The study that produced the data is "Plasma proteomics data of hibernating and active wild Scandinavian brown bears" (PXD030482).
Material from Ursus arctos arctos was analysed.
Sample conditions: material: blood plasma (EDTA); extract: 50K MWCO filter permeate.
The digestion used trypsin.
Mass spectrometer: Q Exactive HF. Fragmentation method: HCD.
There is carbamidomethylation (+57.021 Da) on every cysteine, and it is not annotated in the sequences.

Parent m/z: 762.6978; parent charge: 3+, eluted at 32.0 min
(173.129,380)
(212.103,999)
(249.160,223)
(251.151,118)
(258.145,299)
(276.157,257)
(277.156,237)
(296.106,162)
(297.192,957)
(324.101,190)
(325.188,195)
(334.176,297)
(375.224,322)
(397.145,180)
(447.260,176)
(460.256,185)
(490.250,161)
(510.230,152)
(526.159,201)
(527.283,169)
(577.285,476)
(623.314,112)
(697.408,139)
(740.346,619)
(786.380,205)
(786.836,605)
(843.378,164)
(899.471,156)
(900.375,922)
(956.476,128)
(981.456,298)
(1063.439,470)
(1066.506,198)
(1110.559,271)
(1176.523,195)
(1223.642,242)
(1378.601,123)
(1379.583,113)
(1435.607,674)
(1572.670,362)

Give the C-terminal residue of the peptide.
K, lysine.

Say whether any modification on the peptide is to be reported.
Negative.

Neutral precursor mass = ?
Multiplying (m/z − 1.00728) by 3 gives a neutral mass of 2285.072 Da.

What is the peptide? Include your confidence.
GPGLYLIHGSDLYCYSDVEK, 99%

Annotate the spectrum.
{"276.16": "y2 +EK", "375.22": "y3 +V", "490.25": "y4 +D", "577.29": "y5 +S", "740.35": "y6 +Y", "900.38": "y7 +C", "1063.44": "y8 +Y", "1176.52": "y9 +L", "1435.61": "y12 +GSD", "1572.67": "y13 +H", "786.84": "y13^2+", "843.38": "y14^2+ +I", "981.46": "y16^2+ +YL", "1066.51": "y18^2+ +GL", "212.10": "b3 +GPG", "325.19": "b4 +L", "1110.56": "b11", "1223.64": "b12 +L", "258.15": "y2-18", "297.19": "a4", "249.16": "int. LY-28", "251.15": "int. IH", "277.16": "int. LY", "296.11": "int. YC-28", "324.10": "int. YC", "334.18": "int. GLY", "397.15": "int. HGSD", "447.26": "int. GLYL", "526.16": "int. CYSD"}

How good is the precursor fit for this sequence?
The mass error is +1.8 ppm, as the calculated m/z is 762.6964.